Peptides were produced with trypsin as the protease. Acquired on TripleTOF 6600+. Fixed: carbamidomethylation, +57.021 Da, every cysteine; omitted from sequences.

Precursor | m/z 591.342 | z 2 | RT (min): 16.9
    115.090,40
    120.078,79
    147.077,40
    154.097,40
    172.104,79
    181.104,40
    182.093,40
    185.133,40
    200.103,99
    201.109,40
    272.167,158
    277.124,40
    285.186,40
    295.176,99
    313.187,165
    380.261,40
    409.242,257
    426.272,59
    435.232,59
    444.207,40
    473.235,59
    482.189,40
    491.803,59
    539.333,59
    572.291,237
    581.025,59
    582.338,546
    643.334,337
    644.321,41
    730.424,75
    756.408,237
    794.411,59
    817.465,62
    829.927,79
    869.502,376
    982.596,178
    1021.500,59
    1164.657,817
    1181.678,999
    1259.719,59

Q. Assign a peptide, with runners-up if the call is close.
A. QAILLAHYPR
Estimated probability: 99%

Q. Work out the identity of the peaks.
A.
  182.093 b2-H2O
  200.103 b2
  272.167 y2
  285.186 a3
  295.176 b3-H2O
  313.187 b3
  409.242 b4-NH3
  426.272 b4
  435.232 y3
  491.803 y8 2+
  572.291 y4
  582.338 precursor-H2O 2+
  643.334 y5
  730.424 b7-NH3
  756.408 y6
  869.502 y7
  982.596 y8
  1181.678 precursor

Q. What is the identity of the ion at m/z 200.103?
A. The ion b2 gives the peak at m/z 200.103; it corresponds to the first 2 residues (QA), charge 1+.

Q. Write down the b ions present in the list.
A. b2, b3 and b4.

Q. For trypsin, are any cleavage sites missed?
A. No site was missed.